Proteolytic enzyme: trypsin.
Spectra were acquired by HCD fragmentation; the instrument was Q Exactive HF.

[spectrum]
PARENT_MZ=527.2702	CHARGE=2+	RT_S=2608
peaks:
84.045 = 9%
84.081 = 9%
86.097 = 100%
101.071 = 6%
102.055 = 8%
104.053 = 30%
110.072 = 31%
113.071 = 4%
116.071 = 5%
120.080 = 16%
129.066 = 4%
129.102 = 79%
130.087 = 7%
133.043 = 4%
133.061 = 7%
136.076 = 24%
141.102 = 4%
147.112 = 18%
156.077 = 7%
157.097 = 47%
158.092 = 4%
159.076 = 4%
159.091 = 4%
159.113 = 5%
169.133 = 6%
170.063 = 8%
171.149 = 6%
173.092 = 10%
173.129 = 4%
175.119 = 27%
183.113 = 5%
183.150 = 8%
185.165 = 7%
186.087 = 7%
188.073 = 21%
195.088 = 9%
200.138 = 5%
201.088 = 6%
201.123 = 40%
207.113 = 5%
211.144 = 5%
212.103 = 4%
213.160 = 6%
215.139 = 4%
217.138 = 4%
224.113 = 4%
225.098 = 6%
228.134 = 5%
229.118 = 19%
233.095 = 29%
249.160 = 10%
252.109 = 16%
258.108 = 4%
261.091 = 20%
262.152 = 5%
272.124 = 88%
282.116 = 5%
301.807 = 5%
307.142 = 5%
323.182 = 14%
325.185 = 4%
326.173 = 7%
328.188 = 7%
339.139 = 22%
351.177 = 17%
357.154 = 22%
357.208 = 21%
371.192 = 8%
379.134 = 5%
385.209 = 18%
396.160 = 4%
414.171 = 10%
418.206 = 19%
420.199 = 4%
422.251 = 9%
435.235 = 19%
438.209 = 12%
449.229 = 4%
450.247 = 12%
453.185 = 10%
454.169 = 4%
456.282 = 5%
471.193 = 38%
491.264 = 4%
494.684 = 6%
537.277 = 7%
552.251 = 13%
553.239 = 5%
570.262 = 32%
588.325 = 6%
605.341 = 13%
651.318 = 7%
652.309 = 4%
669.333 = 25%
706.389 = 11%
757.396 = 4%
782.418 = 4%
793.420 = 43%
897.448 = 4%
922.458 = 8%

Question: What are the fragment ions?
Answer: 133.061 y1 +N, 357.154 y3 +HS, 414.171 y4 +G, 471.193 y5 +G, 570.262 y6 +V, 669.333 y7 +V, 782.418 y8 +I, 897.448 y9 +D, 449.229 y9++, 157.097 b2 +GV, 272.124 b3 +D, 385.209 b4 +I, 339.139 y3-H2O, 396.160 y4-H2O, 453.185 y5-H2O, 454.169 y5-NH3, 552.251 y6-H2O, 553.239 y6-NH3, 651.318 y7-H2O, 652.309 y7-NH3, 129.102 a2, 185.165 int. IV-CO, 195.088 int. GH, 201.123 int. DI-CO, 213.160 int. IV, 225.098 int. HS, 229.118 int. DI, 252.109 int. GGH, 328.188 int. VDI, 351.177 int. VGGH, 86.097 immonium L/I, 110.072 immonium H

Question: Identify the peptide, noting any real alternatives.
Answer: GVDIVVGGHSN
ID confidence: firm

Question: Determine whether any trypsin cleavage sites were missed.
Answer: There are none.